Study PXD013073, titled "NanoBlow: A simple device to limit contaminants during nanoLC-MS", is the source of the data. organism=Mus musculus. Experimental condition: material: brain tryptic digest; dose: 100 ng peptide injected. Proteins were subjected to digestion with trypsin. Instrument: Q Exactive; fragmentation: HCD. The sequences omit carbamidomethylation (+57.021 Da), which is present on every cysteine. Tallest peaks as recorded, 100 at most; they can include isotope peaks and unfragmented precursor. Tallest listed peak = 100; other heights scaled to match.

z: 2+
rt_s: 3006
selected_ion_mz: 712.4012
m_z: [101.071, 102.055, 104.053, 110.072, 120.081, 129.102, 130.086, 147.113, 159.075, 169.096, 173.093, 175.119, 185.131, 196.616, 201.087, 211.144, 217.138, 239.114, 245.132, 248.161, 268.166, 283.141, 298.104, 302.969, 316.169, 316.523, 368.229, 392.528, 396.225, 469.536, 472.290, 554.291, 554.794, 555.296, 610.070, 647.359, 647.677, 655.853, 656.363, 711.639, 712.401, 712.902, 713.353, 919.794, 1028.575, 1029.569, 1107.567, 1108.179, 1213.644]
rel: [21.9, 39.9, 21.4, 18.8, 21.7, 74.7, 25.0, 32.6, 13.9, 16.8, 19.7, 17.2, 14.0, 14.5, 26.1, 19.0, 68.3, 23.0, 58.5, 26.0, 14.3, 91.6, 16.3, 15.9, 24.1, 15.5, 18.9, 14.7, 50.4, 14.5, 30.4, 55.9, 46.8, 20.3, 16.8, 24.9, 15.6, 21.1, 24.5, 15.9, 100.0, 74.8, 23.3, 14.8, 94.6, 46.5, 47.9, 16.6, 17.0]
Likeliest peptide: LPGQPNGLGAASITK [secure, 99%]
Molecular formula: C62H106N18O20
Explained intensity: 47%
Backbone bonds with an ion: 6 of 14
Order not shown by the fragments: P5-I13
Marked peaks:
101.071,imm Q
129.102,y1-H2O
130.086,y1-NH3
147.113,y1
211.144,b2
248.161,y2
268.166,b3
283.141,int. PGQ
368.229,a4
396.225,b4
655.853,y14++
712.401,parent++
712.902,parent++ iso1
1028.575,y11
1029.569,y11 iso1
1213.644,y13